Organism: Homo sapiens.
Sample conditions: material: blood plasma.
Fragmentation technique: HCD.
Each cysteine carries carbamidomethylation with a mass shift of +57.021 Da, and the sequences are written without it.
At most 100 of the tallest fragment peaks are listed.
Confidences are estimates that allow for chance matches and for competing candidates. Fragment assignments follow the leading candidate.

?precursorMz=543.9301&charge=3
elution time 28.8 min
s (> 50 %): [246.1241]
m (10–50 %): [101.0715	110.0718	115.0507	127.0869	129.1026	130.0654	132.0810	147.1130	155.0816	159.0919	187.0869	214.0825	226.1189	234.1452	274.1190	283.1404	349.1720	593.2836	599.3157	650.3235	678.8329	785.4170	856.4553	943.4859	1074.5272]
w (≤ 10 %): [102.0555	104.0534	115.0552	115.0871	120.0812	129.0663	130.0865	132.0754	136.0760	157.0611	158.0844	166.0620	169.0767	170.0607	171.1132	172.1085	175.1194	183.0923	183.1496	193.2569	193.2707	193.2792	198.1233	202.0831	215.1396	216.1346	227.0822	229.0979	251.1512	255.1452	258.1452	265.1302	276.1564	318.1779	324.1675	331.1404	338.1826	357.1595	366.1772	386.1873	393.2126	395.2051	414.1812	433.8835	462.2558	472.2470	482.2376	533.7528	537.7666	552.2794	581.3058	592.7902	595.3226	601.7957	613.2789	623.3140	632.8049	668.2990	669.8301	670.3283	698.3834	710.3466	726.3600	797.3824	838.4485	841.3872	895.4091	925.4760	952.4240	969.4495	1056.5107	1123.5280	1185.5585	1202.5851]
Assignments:
y1: 147.1130
y2: 234.1452
y3: 349.1720
y4: 462.2558
y5: 599.3157
y6: 698.3834
y7: 785.4170
y7(2+): 393.2126
y8: 856.4553
y9: 943.4859
y9(2+): 472.2470
y10: 1074.5272
y10(2+): 537.7666
y11: 1202.5851
y11(2+): 601.7957
y12(2+): 650.3235
y12(3+): 433.8835
y13(2+): 678.8329
b2: 274.1190
b3: 331.1404
y1-H2O: 129.1026
y1-NH3: 130.0865
y2-H2O: 216.1346
y5-H2O: 581.3058
y8-H2O: 838.4485
y9-H2O: 925.4760
y10-H2O: 1056.5107
y11-NH3: 1185.5585
y11-H2O(2+): 592.7902
y11-NH3(2+): 593.2836
y13-H2O(2+): 669.8301
a2: 246.1241
internal GP-CO: 127.0869
internal GP: 155.0816
internal PQ-CO: 198.1233
internal PQ: 226.1189
internal HL: 251.1512
internal ASV: 258.1452
internal GPQ: 283.1404
internal SVH: 324.1675
internal PQM: 357.1595
internal HLD: 366.1772
internal ASVH: 395.2051
internal GPQM: 414.1812
immonium Q: 101.0715
immonium M: 104.0534
immonium H: 110.0718
immonium W: 159.0919
y13-H2O(2+)+i: 670.3283
Match: SWGPQMSASVHLDSK - 99%
Explained intensity: 69% | Protein: Apolipoprotein B-100 (APOB, P04114) | Residues: 1460-1474 | Precursor neutral mass: 1628.768 Da